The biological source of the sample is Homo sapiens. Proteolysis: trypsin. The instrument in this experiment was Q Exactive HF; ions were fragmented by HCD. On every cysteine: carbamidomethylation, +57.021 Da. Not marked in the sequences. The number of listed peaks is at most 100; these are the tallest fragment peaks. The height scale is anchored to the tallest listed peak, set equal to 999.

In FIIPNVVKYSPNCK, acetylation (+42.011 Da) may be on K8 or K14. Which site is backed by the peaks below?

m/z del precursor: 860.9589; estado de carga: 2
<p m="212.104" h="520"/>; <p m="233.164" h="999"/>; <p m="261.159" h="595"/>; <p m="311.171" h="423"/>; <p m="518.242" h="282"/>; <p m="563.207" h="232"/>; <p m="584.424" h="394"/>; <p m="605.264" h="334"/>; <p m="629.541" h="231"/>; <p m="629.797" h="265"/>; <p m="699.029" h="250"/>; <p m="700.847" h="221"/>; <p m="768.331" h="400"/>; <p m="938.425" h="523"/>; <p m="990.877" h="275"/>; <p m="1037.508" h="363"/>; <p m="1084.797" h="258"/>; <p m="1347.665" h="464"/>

The modification must be on K8, not on K14, to fit y4+ at 518.242, y5+ at 605.264 and y6+ at 768.331. site: K8 | peptide: FIIPNVVK[+42.0106]YSPNCK.

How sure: 99%
Marked peaks:
518.242,y4+
605.264,y5+
768.331,y6+
938.425,y7+
1037.508,y8+
1347.665,y11+
261.159,b2+
233.164,a2+
212.104,internal PN
311.171,internal PNV